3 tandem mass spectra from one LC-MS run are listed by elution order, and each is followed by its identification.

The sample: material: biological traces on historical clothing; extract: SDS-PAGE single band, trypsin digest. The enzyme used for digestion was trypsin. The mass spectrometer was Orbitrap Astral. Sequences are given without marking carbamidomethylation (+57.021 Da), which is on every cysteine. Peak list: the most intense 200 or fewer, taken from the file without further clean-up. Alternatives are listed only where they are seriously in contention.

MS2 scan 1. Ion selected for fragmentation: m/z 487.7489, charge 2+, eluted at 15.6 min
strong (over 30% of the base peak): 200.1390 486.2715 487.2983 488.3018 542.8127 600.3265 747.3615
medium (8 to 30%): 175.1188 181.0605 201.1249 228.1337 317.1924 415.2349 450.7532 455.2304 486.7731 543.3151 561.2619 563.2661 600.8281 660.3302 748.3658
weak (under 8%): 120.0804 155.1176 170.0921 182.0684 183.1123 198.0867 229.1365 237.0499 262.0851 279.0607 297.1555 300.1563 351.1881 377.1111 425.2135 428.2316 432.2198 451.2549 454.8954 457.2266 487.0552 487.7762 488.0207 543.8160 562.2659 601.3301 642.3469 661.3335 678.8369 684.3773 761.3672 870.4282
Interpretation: NLSVEDAAR (prob. 98%)
PTMs: none | Matched intensity: 30% | Backbone bonds with an ion: 6 of 8 | Order taken from the database: N1-L2
Peak annotations: 175.1188 -> y(1), 183.1123 -> int LS-H2O, 200.1390 -> a(2), 201.1249 -> int LS, 228.1337 -> b(2), 229.1365 -> b(2) isotope, 297.1555 -> b(3)-H2O, 317.1924 -> y(3), 432.2198 -> y(4), 561.2619 -> y(5), 562.2659 -> y(5) isotope, 660.3302 -> y(6), 661.3335 -> y(6) isotope, 747.3615 -> y(7), 748.3658 -> y(7) isotope

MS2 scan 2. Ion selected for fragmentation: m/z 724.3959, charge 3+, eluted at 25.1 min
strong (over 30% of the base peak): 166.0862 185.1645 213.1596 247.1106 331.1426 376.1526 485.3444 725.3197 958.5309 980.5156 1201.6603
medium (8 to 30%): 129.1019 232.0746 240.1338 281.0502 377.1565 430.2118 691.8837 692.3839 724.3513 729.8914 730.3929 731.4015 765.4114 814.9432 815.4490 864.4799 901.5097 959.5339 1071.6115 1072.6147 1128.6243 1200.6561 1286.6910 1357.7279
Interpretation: IVACVVATAGTTDAGAIDPLKK (prob. 90%)
PTMs: only the fixed ones | Matched intensity: 43% | Backbone bonds with an ion: 9 of 21 | Order taken from the database: I1-V2, A3-C4, G10-T11, T12-D18, P19-K22
Peak annotations: 129.1019 -> y(1)-H2O, 185.1645 -> a(2), 213.1596 -> b(2), 331.1426 -> int VAC, 430.2118 -> int VACV, 485.3444 -> y(4), 729.8914 -> y(15)++, 730.3929 -> y(15)++ isotope, 765.4114 -> y(16)++, 814.9432 -> y(17)++, 815.4490 -> y(17)++ isotope, 864.4799 -> y(18)++, 1128.6243 -> y(11), 1286.6910 -> y(13), 1357.7279 -> y(14)

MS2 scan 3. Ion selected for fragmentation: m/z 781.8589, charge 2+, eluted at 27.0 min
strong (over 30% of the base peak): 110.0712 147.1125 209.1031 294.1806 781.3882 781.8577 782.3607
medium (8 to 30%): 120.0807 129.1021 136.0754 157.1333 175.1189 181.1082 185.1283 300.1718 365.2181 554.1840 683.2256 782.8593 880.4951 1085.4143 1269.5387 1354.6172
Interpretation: HADDDEPFSALAFK (prob. 99%)
PTMs: none | Matched intensity: 88% | Backbone bonds with an ion: 7 of 13 | Order taken from the database: H1-A2, P7-A10
Peak annotations: 110.0712 -> Imm-H, 120.0807 -> Imm-F, 129.1021 -> y(1)-H2O, 147.1125 -> y(1), 157.1333 -> int AL-CO, 181.1082 -> a(2), 185.1283 -> int AL, 209.1031 -> b(2), 294.1806 -> y(2), 365.2181 -> y(3), 554.1840 -> b(5), 683.2256 -> b(6), 781.8577 -> parent++, 782.3607 -> parent++ isotope, 782.8593 -> parent++ 2nd isotope, 880.4951 -> y(8), 1085.4143 -> b(10), 1269.5387 -> b(12), 1354.6172 -> y(12)